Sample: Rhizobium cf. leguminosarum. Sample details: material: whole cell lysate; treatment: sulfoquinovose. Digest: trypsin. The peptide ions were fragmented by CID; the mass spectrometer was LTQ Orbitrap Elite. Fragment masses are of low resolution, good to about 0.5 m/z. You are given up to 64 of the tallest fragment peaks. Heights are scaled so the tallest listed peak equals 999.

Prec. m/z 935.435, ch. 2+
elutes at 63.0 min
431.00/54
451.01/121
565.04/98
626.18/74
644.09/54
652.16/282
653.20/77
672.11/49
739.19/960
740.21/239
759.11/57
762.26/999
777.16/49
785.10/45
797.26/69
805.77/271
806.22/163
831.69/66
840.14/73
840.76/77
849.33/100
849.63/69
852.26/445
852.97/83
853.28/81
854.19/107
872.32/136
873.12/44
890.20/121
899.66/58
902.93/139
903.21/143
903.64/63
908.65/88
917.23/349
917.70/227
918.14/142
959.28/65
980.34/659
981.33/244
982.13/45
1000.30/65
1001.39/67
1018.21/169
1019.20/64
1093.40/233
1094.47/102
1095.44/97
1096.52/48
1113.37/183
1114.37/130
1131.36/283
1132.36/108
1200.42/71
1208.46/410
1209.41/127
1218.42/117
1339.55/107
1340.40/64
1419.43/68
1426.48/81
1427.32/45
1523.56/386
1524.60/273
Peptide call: ATSSPSMDIQISSNFER, 0.99
Mods: none
Chemical formula: C77H124N22O30S
Calculated mass: 1868.8574 Da
Share of listed intensity explained: 75%
Stretches of unproven order: A1-T2, F15-R17
Peak labels:
y3: 451.01
y4: 565.04
b7-H2O: 644.09
y5: 652.16
y5 iso1: 653.20
y6: 739.19
y6 iso1: 740.21
b8-H2O: 759.11
y13^2+: 762.26
b8: 777.16
y14^2+: 805.77
y15^2+: 849.33
y7: 852.26
b9-H2O: 872.32
b9: 890.20
y8: 980.34
y8 iso1: 981.33
b10-H2O: 1000.30
b10-NH3: 1001.39
b10: 1018.21
b10 iso1: 1019.20
y9: 1093.40
y9 iso1: 1094.47
b11-H2O: 1113.37
b11: 1131.36
b11 iso1: 1132.36
b12-H2O: 1200.42
y10: 1208.46
y10 iso1: 1209.41
b12: 1218.42
y11: 1339.55
y11 iso1: 1340.40
b14: 1419.43
y12: 1426.48
y12 iso1: 1427.32
y13: 1523.56
y13 iso1: 1524.60